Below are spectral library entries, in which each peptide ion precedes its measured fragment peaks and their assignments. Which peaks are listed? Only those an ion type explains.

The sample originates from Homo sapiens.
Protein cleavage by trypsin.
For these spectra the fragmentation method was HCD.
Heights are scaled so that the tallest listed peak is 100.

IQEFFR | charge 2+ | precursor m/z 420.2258
mz=120.082 int=37.5 [F immonium]
mz=175.121 int=22.7 [y1]
mz=214.157 int=2.7 [a2]
mz=225.126 int=12.3 [b2-NH3]
mz=242.153 int=14.1 [b2]
mz=258.111 int=2.5 [int. QE]
mz=277.121 int=2.3 [int. EF]
mz=305.163 int=9.8 [y2-NH3]
mz=322.191 int=11.1 [y2]
mz=354.680 int=26.0 [y5-H2O++]
mz=469.261 int=27.3 [y3]
mz=580.297 int=8.3 [y4-H2O]
mz=581.283 int=3.0 [y4-NH3]
mz=598.304 int=100.0 [y4]
mz=708.357 int=9.4 [y5-H2O]
mz=709.338 int=42.0 [y5-NH3]
mz=726.364 int=63.1 [y5]
How sure: 0.95
Alternatives: LQEFFR (confidence 0.05)

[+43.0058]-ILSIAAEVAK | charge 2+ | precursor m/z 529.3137
mz=129.102 int=100.0 [a1]
mz=143.081 int=15.3 [int. AA]
mz=147.113 int=23.0 [y1]
mz=157.097 int=81.8 [b1]
mz=185.128 int=7.7 [int. IA]
mz=201.124 int=26.8 [y2-NH3]
mz=218.149 int=14.2 [y2]
mz=270.181 int=25.1 [b2]
mz=272.123 int=16.9 [int. AAE]
mz=300.154 int=16.3 [int. AEV]
mz=317.217 int=22.8 [y3]
mz=339.202 int=42.5 [b3-H2O]
mz=343.197 int=15.1 [int. SIAA]
mz=357.213 int=7.8 [b3]
mz=371.192 int=25.2 [int. AAEV]
mz=446.260 int=14.1 [y4]
mz=517.299 int=26.4 [y5]
mz=588.331 int=85.1 [y6]
mz=701.417 int=30.2 [y7]
mz=788.449 int=76.7 [y8]
mz=901.529 int=35.6 [y9]
How sure: 0.99

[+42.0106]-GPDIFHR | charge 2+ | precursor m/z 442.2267
mz=110.072 int=8.1 [H immonium]
mz=120.081 int=26.0 [F immonium]
mz=158.093 int=3.7 [y1-NH3]
mz=175.120 int=41.8 [y1]
mz=185.093 int=18.0 [int. PD-CO]
mz=197.093 int=10.7 [b2]
mz=213.088 int=75.5 [int. PD]
mz=284.124 int=6.3 [a3]
mz=285.136 int=6.3 [int. FH]
mz=286.670 int=6.7 [y4++]
mz=295.152 int=4.8 [y2-NH3]
mz=312.121 int=43.0 [b3]
mz=312.178 int=31.7 [y2]
mz=326.172 int=7.6 [int. PDI]
mz=383.705 int=10.0 [y6-H2O++]
mz=392.710 int=72.9 [y6++]
mz=397.211 int=6.0 [a4]
mz=425.204 int=8.2 [b4]
mz=459.248 int=100.0 [y3]
mz=572.333 int=68.3 [y4]
mz=669.347 int=4.4 [y5-H2O]
mz=670.334 int=4.4 [y5-NH3]
mz=687.360 int=87.0 [y5]
mz=784.414 int=6.7 [y6]
How sure: 0.99